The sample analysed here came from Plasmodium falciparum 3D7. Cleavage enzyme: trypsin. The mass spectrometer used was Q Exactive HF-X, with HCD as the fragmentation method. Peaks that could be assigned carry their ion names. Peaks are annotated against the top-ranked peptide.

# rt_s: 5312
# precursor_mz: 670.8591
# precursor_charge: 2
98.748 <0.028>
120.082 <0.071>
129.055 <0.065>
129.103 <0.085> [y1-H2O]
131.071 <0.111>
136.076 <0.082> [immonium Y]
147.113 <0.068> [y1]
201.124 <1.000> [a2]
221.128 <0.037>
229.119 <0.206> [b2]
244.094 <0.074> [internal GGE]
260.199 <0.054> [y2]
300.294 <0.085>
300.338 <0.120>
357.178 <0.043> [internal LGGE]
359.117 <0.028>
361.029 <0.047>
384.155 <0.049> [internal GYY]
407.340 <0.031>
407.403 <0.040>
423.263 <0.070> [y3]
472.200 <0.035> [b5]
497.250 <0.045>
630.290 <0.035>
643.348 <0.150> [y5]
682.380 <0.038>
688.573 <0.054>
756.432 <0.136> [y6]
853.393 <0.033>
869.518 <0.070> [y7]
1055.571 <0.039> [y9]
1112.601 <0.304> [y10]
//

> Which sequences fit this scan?
DLGGELLGYYIK
Chance of being right: 99%
Other possibilities: nothing close

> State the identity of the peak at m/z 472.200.
The identity of the m/z 472.200 peak is b5: the first 5 residues (DLGGE), charge 1+.